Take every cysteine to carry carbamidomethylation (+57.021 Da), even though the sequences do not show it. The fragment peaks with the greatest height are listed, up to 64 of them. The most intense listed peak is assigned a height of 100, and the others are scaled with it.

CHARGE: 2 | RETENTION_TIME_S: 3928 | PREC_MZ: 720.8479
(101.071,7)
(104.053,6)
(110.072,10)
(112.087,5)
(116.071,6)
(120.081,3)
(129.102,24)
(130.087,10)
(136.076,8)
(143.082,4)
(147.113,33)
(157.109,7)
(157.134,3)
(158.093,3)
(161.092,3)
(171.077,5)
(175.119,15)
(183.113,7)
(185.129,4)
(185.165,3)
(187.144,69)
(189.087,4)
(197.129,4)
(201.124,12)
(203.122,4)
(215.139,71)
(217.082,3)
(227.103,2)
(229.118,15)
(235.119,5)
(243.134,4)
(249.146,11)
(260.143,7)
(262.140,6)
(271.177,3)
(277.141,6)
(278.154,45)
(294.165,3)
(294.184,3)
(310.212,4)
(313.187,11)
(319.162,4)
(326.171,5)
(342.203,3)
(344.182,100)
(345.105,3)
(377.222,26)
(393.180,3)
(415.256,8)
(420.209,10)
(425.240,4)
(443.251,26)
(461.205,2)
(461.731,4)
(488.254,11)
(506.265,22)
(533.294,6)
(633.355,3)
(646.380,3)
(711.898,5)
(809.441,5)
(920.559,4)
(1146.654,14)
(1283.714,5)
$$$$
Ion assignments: y1 147.11 | y2 262.14 | y3 319.16 | y4 420.21 | y5 533.29 | y6 646.38 | y7 809.44 | b2 189.09 | y1-H2O 129.10 | y1-NH3 130.09 | b2-H2O 171.08 | a2 161.09 | Imm-Y 136.08
Proposed sequence: STDNDVYIITGDK (prob. 90%)
Calculated mass: 1439.6780 Da
Mass error: +2.2 ppm
Explained intensity: 17%
Bond coverage: 8 of 12
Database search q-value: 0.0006

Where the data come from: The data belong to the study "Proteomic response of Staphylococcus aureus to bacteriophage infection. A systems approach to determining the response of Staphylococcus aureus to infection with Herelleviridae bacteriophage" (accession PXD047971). organism=Staphylococcus aureus. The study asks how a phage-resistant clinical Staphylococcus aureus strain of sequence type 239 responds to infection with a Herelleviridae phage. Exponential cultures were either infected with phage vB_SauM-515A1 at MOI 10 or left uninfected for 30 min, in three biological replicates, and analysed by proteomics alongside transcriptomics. Recorded for this sample: strain: SA191REV (sequence type 239); material: cells; medium: LB. Peptides were generated by digestion with trypsin. The peptides were measured on Q Exactive HF.